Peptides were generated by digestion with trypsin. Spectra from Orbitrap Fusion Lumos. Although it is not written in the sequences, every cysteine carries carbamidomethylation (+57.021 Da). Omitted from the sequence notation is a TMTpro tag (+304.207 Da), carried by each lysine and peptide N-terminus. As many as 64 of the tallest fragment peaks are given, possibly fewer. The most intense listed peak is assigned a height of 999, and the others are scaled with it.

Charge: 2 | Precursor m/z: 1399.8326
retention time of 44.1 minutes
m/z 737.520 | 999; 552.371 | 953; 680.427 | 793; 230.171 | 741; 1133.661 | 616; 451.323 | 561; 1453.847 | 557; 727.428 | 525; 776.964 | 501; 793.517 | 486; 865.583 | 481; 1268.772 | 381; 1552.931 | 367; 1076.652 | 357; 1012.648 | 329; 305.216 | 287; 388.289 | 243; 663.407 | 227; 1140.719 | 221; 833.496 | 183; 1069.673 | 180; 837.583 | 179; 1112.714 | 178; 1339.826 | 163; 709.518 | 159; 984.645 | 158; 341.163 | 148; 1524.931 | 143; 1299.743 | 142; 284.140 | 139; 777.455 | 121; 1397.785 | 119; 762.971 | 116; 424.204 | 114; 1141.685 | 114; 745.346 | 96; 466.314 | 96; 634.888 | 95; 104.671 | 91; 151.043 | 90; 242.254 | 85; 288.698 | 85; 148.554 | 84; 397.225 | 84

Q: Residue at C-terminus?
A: Lysine, symbol K.

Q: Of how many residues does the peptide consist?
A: A total of 17 residues.

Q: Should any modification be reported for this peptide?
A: No, none.

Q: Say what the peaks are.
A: 284.14 internal-PW, 305.22 whole tag, 341.16 internal-GPW, 397.23 internal-PWI, 451.32 y1, 552.37 y2, 663.41 y3-NH3, 680.43 y3, 709.52 a1, 727.43 b8^2+, 737.52 b1, 776.96 b9^2+, 793.52 y4, 833.50 b10^2+, 837.58 a2, 865.58 b2, 984.65 a3, 1012.65 b3, 1069.67 b4, 1076.65 y6, 1112.71 a5, 1133.66 y7, 1140.72 b5, 1268.77 b6, 1339.83 b7, 1453.85 b8, 1524.93 a9, 1552.93 b9

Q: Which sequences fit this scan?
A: KQFGAQANVIGPWIQTK - very high